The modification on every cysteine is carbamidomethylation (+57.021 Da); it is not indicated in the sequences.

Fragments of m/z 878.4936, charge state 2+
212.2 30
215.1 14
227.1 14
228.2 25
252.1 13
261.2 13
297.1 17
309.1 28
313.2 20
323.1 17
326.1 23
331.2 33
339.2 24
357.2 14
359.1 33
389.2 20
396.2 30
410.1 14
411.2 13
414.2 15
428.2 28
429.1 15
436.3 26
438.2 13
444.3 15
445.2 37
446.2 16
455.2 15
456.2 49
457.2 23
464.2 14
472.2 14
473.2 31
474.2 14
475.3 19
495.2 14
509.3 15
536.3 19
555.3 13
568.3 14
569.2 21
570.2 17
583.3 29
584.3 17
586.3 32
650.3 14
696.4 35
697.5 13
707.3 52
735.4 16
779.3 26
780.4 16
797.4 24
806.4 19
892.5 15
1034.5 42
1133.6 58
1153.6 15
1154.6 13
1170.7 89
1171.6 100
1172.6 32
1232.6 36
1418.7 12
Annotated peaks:
1170.7,y10
456.2,b5-17
445.2,a5
586.3,b6
473.2,b5
212.2,b2
309.1,b4-17
326.1,b4
569.2,b6-17
475.3,y4
735.4,y6
455.2,b5-18
1153.6,y10-17
568.3,b6-18
474.2,b5 iso1
357.2,y3-17
252.1,b3-17
261.2,y2
1154.6,y10-17 iso1
Proposed peptide: NPGGFIPPQLFLTLNK (99%)
Modified residues: none
Molecular formula: C84H130N20O21
Calculated monoisotopic mass: 1754.9719 Da
Precursor error: +0.4 ppm
Bond coverage: 7 of 15
Source protein: Sulfite reductase [ferredoxin] (Tery_3544, Q10YP3)
Position in protein: 81-96

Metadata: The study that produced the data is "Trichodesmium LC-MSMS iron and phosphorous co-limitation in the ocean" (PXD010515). The biological material was derived from Trichodesmium erythraeum IMS101. The sample: strain: IMS101. enzyme=trypsin. MS/MS acquired on Orbitrap Fusion. Expect fragment mass errors of up to 0.5 m/z.